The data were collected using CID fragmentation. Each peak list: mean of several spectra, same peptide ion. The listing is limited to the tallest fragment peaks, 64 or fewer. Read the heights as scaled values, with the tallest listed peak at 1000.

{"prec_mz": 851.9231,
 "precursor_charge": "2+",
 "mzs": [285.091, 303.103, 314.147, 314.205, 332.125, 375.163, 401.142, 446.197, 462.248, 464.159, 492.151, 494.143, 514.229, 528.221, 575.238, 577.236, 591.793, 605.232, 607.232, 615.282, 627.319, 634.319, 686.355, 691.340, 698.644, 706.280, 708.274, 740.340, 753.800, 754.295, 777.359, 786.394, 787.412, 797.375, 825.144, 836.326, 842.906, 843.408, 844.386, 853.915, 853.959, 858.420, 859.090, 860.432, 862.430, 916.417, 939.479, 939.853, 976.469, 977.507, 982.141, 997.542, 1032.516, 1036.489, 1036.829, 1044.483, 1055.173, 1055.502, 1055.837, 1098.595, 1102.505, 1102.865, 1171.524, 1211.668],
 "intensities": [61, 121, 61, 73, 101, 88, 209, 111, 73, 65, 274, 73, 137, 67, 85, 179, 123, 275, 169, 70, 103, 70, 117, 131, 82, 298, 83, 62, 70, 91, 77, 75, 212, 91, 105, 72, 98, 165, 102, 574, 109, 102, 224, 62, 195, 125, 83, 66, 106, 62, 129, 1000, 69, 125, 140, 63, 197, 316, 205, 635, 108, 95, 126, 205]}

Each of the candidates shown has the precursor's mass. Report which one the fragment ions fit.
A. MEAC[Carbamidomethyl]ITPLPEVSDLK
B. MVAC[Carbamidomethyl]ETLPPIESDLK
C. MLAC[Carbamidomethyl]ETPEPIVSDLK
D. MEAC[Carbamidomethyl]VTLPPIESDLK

A, namely MEAC[Carbamidomethyl]ITPLPEVSDLK. Matching the b and y ions to the spectrum gives 12 for A, 2 for B, 6 for C and 6 for D.

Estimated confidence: firm, 99%
Fragment matches:
m/z 462.248: y_4
m/z 787.412: y_7
m/z 997.542: y_9
m/z 1098.595: y_10
m/z 1211.668: y_11
m/z 686.355: y_12 2+
m/z 786.394: y_14 2+
m/z 332.125: b_3
m/z 492.151: b_4
m/z 605.232: b_5
m/z 706.280: b_6
m/z 916.417: b_8
m/z 464.159: a_4
m/z 577.236: a_5
m/z 842.906: p-H2O 2+
m/z 843.408: p-NH3 2+
m/z 375.163: int(C[Carbamidomethyl]IT)
m/z 446.197: int(AC[Carbamidomethyl]IT)
m/z 528.221: int(PEVSD)